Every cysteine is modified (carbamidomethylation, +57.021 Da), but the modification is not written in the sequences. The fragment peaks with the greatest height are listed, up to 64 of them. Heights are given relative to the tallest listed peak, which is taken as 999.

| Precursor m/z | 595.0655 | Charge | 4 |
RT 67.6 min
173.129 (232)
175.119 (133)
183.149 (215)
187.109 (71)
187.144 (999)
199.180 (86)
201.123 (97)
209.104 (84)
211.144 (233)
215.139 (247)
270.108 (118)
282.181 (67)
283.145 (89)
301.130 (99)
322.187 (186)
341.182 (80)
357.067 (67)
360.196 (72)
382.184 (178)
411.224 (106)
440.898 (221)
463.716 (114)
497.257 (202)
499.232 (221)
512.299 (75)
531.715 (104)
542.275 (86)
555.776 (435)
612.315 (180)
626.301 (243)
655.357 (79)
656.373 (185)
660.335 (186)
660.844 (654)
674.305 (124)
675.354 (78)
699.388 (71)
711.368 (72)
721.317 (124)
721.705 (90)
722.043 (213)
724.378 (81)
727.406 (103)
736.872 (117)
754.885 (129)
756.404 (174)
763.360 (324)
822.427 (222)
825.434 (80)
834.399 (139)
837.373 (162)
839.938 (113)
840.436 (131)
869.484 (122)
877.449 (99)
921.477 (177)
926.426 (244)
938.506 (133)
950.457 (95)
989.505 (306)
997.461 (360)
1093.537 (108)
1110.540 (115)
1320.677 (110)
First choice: TLLAHYGISTPLIAYHEHNAR (secure)
Modified residues: none; Chemical formula: C108H165N31O30; Share of listed intensity explained: 72%; Bond coverage: 17 of 20; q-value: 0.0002; Neutral mass: 2376.233 Da; Residues whose order the peaks leave open: T1-L2, L3-A4, N19-A20
What each peak is: 175.119 (y1); 360.196 (y3); 497.257 (y4); 626.301 (y5); 763.360 (y6); 382.184 (y6 2+); 926.426 (y7); 463.716 (y7 2+); 997.461 (y8); 499.232 (y8 2+); 1110.540 (y9); 555.776 (y9 2+); 612.315 (y10 2+); 1320.677 (y11); 660.844 (y11 2+); 440.898 (y11 3+); 711.368 (y12 2+); 754.885 (y13 2+); 839.938 (y15 2+); 921.477 (y16 2+); 660.335 (y17 3+); 721.705 (y19 3+); 215.139 (b2); 699.388 (b6); 756.404 (b7); 869.484 (b8); 938.506 (b9-H2O); 187.144 (a2); 173.129 (internal IS-CO); 183.149 (internal PL-CO); 201.123 (internal IS); 209.104 (internal AH); 211.144 (internal PL); 301.130 (internal HY); 322.187 (internal LAH); 722.043 (y19 3+ 13C); 840.436 (y15 2+ 13C)

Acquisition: Origin (species): Methylocystis hydrogenophila. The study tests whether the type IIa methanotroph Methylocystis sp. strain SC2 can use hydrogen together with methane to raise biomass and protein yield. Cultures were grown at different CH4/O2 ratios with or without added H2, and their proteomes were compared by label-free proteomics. The sample: strain: SC2; material: cells. Protease for the digest: trypsin. The measurements were made on Q Exactive.